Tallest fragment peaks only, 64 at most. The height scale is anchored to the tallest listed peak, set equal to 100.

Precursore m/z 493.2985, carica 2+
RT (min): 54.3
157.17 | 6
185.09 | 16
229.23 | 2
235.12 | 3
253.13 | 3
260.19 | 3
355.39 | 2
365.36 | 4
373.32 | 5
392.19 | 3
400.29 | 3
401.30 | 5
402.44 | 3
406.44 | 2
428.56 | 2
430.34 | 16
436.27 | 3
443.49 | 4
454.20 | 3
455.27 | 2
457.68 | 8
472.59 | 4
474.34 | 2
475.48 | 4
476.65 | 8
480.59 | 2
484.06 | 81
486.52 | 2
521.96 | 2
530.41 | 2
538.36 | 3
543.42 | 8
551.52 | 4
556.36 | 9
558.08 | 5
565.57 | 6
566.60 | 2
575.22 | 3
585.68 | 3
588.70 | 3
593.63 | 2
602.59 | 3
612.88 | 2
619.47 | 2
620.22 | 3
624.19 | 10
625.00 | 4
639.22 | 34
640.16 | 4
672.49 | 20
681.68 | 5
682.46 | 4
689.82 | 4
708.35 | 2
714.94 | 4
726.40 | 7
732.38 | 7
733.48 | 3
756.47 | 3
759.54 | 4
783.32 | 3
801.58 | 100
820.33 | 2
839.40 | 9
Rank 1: ALEEIGLIK
P(correct): 0.50
Competing matches: ALEELGLIK, probability 0.50
I/L variants: identical fragment masses.
Precursor neutral mass: 984.582 Da
Fragment ions (top candidate):
m/z 157.17: a2
m/z 185.09: b2
m/z 260.19: y2
m/z 373.32: y3
m/z 430.34: y4
m/z 484.06: parent-H2O++
m/z 538.36: b5-H2O
m/z 543.42: y5
m/z 556.36: b5
m/z 672.49: y6
m/z 708.35: b7-H2O
m/z 726.40: b7
m/z 801.58: y7
m/z 839.40: b8

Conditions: The sample comes from Magallana gigas. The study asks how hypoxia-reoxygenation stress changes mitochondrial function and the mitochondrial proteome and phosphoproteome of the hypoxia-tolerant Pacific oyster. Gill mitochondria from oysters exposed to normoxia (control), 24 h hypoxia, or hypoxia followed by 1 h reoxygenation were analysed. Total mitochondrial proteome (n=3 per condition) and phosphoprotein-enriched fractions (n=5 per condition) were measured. Recorded for this sample: material: gill mitochondria. Protease for the digest: trypsin. How were the ions fragmented? By CID. Fragment tolerance: 0.5 m/z.